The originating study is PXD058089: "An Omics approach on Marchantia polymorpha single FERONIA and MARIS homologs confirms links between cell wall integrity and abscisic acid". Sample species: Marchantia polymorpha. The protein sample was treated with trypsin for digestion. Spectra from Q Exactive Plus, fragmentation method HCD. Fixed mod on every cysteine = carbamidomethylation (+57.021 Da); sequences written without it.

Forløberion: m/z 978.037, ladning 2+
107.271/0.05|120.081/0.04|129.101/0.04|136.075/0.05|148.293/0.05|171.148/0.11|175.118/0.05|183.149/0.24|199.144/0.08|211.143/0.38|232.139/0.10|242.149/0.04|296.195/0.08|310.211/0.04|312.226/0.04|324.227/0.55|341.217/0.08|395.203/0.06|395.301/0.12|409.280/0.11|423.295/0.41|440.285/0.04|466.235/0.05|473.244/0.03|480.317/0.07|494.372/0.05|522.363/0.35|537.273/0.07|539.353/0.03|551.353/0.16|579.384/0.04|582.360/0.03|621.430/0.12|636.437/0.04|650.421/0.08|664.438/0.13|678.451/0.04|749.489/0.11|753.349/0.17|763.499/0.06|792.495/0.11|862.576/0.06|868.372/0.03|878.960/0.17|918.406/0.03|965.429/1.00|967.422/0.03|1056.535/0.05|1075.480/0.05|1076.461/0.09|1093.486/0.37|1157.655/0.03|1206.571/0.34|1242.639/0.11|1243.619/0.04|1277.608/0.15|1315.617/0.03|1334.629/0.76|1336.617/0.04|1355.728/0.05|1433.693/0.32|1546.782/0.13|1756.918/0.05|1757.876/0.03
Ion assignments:
- y1 +R, 175.118
- y2 +G, 232.139
- y3 +Y, 395.203
- y4 +A, 466.235
- y5 +A, 537.273
- y7 +SE, 753.349
- y8 +D, 868.372
- y9 +P, 965.429
- y10 +Q, 1093.486
- y11 +L, 1206.571
- y12 +A, 1277.608
- y13 +G, 1334.629
- y14 +V, 1433.693
- y15 +L, 1546.782
- y17 +PI, 1756.918
- y17++, 878.960
- b2 +VV, 199.144
- b3 +P, 296.195
- b4 +I, 409.280
- b5 +L, 522.363
- b6 +V, 621.430
- b7 +G, 678.451
- b8 +A, 749.489
- b9 +L, 862.576
- y10-H2O, 1075.480
- y10-NH3, 1076.461
- a2, 171.148
- a5, 494.372
- int PI-CO, 183.149
- int PI, 211.143
- int LQ, 242.149
- int VPI, 310.211
- int PIL, 324.227
- int LVGA, 341.217
- int VPIL, 423.295
- int PILVG, 480.317
- int PILVGA, 551.353
- imm. Y, 136.075
Call: VVPILVGALQPDSEAAYGR, probability 99%
Modified residues: none; Elemental formula: C88H143N23O27; Matched intensity: 84%; Backbone bonds with an ion: 16 of 18; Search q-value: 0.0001; Order not shown by the fragments: S13-E14